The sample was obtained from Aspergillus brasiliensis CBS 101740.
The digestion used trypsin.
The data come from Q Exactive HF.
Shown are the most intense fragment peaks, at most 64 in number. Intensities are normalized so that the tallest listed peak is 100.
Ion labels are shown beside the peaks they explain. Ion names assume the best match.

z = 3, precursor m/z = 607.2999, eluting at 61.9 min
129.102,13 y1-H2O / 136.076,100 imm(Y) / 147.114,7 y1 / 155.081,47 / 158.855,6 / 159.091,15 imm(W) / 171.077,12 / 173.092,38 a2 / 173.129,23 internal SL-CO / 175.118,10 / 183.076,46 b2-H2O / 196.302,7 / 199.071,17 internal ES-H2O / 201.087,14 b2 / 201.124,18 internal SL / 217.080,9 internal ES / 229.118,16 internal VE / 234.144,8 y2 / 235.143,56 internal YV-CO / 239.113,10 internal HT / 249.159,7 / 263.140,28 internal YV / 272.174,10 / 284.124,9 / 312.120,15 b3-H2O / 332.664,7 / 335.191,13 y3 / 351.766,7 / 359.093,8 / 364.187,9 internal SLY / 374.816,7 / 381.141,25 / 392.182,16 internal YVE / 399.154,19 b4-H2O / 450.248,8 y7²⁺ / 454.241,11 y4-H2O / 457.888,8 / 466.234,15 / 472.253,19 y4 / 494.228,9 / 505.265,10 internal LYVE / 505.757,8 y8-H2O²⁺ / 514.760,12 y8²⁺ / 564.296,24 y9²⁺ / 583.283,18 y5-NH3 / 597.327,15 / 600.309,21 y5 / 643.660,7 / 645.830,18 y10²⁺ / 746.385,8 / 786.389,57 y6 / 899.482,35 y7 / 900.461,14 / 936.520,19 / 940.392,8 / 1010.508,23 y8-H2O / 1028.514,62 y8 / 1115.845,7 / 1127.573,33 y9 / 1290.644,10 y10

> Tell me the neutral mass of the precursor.
It is 1818.878 Da, since (m/z − 1.00728) × 3 gives that value.

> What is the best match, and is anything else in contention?
EAESLYVELWQHTSK, probability 99%

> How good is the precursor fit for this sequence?
Computed m/z 607.3002, giving -0.5 ppm error.

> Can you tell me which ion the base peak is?
The annotation at m/z 136.076 is imm(Y), which stands for the immonium ion of tyrosine.